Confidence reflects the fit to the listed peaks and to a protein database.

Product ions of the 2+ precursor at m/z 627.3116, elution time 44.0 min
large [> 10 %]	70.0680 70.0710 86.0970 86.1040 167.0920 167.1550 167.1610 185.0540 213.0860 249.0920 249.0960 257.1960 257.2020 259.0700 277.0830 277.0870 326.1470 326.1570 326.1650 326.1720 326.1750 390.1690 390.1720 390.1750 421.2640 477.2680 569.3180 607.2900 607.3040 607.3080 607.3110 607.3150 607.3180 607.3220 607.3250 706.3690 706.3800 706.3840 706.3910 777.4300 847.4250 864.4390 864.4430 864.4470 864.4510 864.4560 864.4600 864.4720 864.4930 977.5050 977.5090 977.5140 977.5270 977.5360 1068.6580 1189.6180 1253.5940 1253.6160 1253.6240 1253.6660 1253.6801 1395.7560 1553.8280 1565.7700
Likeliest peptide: M(ox)ELSAVGERVF
Conf.: high, 99%
Alternatives: none in contention
Modified residues: oxidation on M1; Molecular formula: C54H88N14O18S; Error: -2.8 ppm; Share of listed intensity explained: 27%; Cleavages seen: 6 of 10; Order taken from the database: M1-E2, G7-E8, R9-F11
Interpreted peaks:
| m/z | ion |
|---|---|
| 864.4560 | y8 |
| 1253.6240 | parent |
| 977.5360 | y9 |
| 777.4300 | y7 |
| 86.0970 | imm(L/I) |
| 277.0870 | b2 |
| 421.2640 | y3 |
| 259.0700 | b2-H2O |
| 847.4250 | y8-NH3 |
| 390.1690 | b3 |
| 326.1720 | b3-CH4SO |
| 706.3910 | y6 |
| 607.3180 | y5 |
| 249.0920 | a2 |
| 213.0860 | b2-CH4SO |

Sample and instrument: The sample comes from Homo sapiens. Recorded for this sample: strain: LCL 721.220; material: B-lymphoblast cell line; genotype: HLA-B*44:02 with tapasin; extract: MHC class I immunoaffinity purified peptides, acid eluted; fraction: 3. The experiment did not involve protease digestion of the sample. Instrument = TripleTOF 5600.